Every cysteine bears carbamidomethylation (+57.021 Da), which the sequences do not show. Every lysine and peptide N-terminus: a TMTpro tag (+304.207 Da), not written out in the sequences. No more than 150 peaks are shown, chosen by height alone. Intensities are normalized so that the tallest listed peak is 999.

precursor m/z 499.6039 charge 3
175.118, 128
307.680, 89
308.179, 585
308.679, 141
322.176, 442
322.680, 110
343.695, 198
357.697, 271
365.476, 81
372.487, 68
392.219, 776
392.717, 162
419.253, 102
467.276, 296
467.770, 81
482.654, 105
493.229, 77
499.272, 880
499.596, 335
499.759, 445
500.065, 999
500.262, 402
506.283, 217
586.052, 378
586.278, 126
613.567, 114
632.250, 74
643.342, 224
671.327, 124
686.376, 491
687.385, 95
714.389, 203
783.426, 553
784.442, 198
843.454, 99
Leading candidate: NSHAPPAETIR (high, 99%)
PTMs: only the fixed ones
Theoretical neutral mass: 1495.8068 Da
Matched intensity: 41%
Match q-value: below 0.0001
Neutral mass: 1495.790 Da
Peak labels:
y1: 175.118
b3(2+): 322.176
b3(2+)+i: 322.680
y6(2+): 343.695
b4(2+): 357.697
y7(2+): 392.219
y7(2+)+i: 392.717
b1: 419.253
b2: 506.283
b3: 643.342
y6: 686.376
y6+i: 687.385
b4: 714.389
y7: 783.426

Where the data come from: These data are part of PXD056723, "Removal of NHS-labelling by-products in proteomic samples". Species listed for the study: Homo sapiens and Bos taurus. Sample details: strain: Expi293; material: cell line tryptic peptides; treatment: Tris quench. Digested with trypsin. Spectra were acquired by HCD fragmentation; the instrument was Orbitrap Ascend.